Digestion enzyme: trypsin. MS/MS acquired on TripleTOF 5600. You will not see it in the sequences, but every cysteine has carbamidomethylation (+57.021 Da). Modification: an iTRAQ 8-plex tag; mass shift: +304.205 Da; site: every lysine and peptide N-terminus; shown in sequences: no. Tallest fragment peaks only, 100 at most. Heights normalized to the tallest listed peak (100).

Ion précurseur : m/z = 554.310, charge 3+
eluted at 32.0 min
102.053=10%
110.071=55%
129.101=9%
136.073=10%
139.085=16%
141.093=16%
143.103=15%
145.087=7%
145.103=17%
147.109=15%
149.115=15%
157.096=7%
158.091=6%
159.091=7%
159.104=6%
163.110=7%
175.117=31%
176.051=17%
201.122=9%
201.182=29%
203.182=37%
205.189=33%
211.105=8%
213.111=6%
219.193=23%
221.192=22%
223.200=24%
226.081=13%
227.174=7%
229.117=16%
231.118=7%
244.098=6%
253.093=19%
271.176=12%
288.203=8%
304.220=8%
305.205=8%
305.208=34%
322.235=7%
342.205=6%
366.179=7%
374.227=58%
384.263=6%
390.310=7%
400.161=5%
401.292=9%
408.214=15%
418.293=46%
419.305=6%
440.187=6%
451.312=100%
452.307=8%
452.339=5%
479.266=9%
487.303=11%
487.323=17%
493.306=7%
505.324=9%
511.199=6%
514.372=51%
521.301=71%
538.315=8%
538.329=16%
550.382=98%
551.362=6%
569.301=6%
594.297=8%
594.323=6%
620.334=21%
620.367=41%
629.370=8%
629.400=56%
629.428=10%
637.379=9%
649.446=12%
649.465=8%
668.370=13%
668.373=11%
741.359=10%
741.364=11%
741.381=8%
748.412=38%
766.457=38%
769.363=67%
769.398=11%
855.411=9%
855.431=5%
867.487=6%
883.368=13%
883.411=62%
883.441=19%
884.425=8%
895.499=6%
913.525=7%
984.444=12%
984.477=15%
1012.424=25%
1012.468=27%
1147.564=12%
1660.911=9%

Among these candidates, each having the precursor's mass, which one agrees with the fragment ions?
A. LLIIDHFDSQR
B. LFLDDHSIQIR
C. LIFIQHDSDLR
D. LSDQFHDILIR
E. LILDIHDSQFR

Option D.

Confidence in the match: 99%
Identified fragments: immonium H 110.071; y1-NH3 158.091; y1 175.117; y2-NH3 271.176; y2 288.203; internal-DIL 342.205; internal-HDI 366.179; y3-NH3 384.263; internal-FHD 400.161; y3 401.292; b1 418.293; b2-H2O 487.323; b2 505.324; y4 514.372; y8^2 521.301; b3 620.367; y5 629.400; b4 748.412; y6 766.457; a5 867.487; b5 895.499; y7 913.525; b7 1147.564